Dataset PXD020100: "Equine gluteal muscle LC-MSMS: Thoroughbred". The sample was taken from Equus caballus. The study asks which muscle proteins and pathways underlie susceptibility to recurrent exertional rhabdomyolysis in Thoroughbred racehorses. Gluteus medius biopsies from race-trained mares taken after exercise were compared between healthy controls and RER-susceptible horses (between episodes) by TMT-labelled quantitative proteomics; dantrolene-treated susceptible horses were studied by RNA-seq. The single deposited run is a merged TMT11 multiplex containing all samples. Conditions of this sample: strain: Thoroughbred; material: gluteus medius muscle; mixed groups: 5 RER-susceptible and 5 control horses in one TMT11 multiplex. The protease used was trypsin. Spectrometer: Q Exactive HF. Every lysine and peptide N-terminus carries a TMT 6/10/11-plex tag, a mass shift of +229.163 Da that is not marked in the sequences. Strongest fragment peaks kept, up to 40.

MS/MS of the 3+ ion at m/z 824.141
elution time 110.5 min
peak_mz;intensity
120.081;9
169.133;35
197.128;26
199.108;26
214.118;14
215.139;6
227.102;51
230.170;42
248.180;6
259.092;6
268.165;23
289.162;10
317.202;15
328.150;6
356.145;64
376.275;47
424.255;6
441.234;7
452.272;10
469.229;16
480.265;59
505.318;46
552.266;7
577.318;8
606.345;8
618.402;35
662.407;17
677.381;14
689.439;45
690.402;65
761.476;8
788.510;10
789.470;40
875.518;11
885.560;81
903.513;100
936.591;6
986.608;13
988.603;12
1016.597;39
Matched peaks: 376.275 y1 | 505.318 y2 | 618.402 y3 | 689.439 y4 | 788.510 y5 | 885.560 y6 | 986.608 y7 | 317.202 b1 | 480.265 b2 | 577.318 b3 | 690.402 b4 | 789.470 b5 | 903.513 b6 | 1016.597 b7 | 452.272 a2 | 662.407 a4 | 761.476 a5 | 875.518 a6 | 988.603 a7 | 169.133 internal PV-28 | 197.128 internal PV | 199.108 internal TP | 214.118 internal VN | 215.139 internal LT | 227.102 internal PE | 259.092 internal EE | 268.165 internal PVA | 356.145 internal PEE | 424.255 internal PIVN | 441.234 internal ELTP | 469.229 internal IPEE | 230.170 tag ion
Sequence: SYPIVNIPEELTPVAIEK (99%)
Modifications: only the fixed ones; Calculated monoisotopic mass: 2469.4136 Da; Backbone bonds with an ion: 14 of 17; Source protein: Carboxylic ester hydrolase (LOC100051065, A0A3Q2LAR7); Residues: 383-400; Taxon: Equus caballus; Observed mass: 2469.401 Da; Order taken from the database: P8-L11